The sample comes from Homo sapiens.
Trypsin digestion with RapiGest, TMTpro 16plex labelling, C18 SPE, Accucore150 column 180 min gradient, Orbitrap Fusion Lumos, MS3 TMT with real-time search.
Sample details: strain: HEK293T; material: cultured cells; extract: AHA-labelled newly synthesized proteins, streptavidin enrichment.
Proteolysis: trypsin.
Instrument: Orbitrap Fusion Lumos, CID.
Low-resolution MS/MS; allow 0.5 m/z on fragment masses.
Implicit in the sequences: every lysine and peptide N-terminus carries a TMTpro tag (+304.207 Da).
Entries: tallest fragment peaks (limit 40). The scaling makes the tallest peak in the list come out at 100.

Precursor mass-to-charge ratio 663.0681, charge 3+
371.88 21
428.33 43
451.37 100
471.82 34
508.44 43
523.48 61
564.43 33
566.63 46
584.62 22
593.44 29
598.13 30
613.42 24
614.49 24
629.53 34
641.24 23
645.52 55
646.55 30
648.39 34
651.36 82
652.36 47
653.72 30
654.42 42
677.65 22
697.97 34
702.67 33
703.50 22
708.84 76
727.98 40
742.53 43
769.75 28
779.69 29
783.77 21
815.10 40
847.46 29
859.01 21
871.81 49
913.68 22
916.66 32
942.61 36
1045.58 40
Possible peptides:
#1 GVPALLSPELLYALAR: 90%
Mods: only the fixed ones
Chemical formula: C87[13C]7H156N20[15N]2O24
Theoretical neutral mass: 1986.1838 Da
Precursor mass error: -0.7 ppm
Matched intensity: 29%
Bonds covered: 8 of 15
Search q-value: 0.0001
Measured neutral mass: 1986.182 Da
Residues whose order the peaks leave open: G1-A4, L6-S7, P8-L10, A15-R16
Fragment annotation:
371.88	b5^2
523.48	y9^2
593.44	y5
629.53	b4
641.24	b10^2
697.97	b11^2
742.53	b5
779.69	b12^2
815.10	b13^2
871.81	b14^2
942.61	b7
1045.58	y9